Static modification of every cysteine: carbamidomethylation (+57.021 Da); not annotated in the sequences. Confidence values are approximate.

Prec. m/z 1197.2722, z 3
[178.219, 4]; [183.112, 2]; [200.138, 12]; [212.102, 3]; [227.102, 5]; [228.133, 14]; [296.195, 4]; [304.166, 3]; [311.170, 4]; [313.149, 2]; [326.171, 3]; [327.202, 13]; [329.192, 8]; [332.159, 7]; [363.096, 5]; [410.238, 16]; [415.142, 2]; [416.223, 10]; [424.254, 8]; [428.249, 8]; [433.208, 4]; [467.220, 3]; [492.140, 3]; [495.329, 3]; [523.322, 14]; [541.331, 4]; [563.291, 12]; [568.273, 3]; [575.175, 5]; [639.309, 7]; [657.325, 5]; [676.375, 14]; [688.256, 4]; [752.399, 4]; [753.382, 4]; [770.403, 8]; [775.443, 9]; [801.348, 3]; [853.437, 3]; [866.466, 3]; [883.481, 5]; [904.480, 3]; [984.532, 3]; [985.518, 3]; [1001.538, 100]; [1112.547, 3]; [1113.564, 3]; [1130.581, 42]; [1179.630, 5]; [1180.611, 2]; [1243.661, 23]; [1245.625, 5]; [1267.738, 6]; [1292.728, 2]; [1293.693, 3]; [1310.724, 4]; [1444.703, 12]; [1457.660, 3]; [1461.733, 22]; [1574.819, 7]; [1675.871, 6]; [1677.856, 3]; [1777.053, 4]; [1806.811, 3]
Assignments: a2 200.138, int PN 212.102, int EP 227.102, b2 228.133, int IW(diox)-CO 304.166, int PNT 313.149, int PEV 326.171, b3 327.202, y3 329.192, int IW(diox) 332.159, int CSD 363.096, b4-H2O 410.238, y4 416.223, b4 428.249, int TIW(diox) 433.208, int CSDE 492.140, b5-H2O 523.322, b5 541.331, y5 563.291, y6 676.375, y7 775.443, y8 904.480, y9 1001.538, y10 1130.581, b12-H2O 1179.630, b12-NH3 1180.611, y11 1243.661, b13-NH3 1293.693, b13 1310.724, y12-NH3 1444.703, y12 1461.733, y13 1574.819, y14 1675.871
Possible identities: {"NLVTLPNTTATAILCSDETIW(diox)LEPEVLFSGPR": "90%"}
PTMs: dioxidation on W21 | Calculated mass: 3588.8022 Da | Intensity explained: 77% | Cleavages seen: 17 of 31 | Protein match: Retinoid isomerohydrolase (RPE65, Q16518) | Position in protein: 382-413 | Species: Homo sapiens | Measured neutral mass: 3588.795 Da

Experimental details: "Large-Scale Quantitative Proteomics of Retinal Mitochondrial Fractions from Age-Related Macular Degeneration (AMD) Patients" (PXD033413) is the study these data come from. The analysed material came from Homo sapiens. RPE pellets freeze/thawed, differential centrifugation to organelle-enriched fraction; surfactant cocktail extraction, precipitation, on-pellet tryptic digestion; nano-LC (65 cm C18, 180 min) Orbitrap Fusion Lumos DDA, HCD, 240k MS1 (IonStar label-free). The sample: material: retinal pigment epithelium, organelle-enriched fraction; clinical group: early AMD (Minnesota Grading System stage 2). The proteins underwent trypsin digestion. Tandem mass spectra were obtained on Orbitrap Fusion Lumos.